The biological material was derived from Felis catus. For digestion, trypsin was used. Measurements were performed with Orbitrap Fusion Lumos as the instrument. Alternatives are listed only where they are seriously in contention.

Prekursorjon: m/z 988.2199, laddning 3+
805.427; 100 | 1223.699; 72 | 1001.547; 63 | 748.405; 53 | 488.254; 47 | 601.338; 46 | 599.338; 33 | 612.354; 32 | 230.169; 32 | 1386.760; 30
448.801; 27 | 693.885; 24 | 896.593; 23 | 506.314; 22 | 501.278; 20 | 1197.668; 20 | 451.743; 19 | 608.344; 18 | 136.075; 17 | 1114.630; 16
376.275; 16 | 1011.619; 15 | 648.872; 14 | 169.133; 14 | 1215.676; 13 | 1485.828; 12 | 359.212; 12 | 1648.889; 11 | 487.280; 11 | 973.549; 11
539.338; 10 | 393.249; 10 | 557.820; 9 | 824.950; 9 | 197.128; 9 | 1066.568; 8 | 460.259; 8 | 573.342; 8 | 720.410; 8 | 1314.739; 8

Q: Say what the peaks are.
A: 376.275 (y_1) | 539.338 (y_2) | 896.593 (y_3) | 448.801 (y_3++) | 1011.619 (y_4) | 506.314 (y_4++) | 1223.699 (y_6) | 612.354 (y_6++) | 1386.760 (y_7) | 693.885 (y_7++) | 1485.828 (y_8) | 1648.889 (y_9) | 824.950 (y_9++) | 359.212 (b_1) | 488.254 (b_2) | 601.338 (b_3) | 748.405 (b_4) | 805.427 (b_5) | 1001.547 (b_7) | 1114.630 (b_8) | 1215.676 (b_9) | 1314.739 (b_10) | 1197.668 (b_9-H2O) | 460.259 (a_2) | 573.342 (a_3) | 720.410 (a_4) | 973.549 (a_7) | 169.133 (internal PV-CO) | 197.128 (internal PV) | 136.075 (imm Y) | 230.169 (intact tag)

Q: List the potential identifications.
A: [+229.1629]-EEIFGPVLTVYVYPDDK[+229.1629]YK[+229.1629] (almost certain)

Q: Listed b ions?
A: b1, b2, b3, b4, b5, b7, b8, b9 and b10.

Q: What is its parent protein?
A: Multifunctional fusion protein (ALDH4A1, A0ABI7YPM2), residues 446 to 464.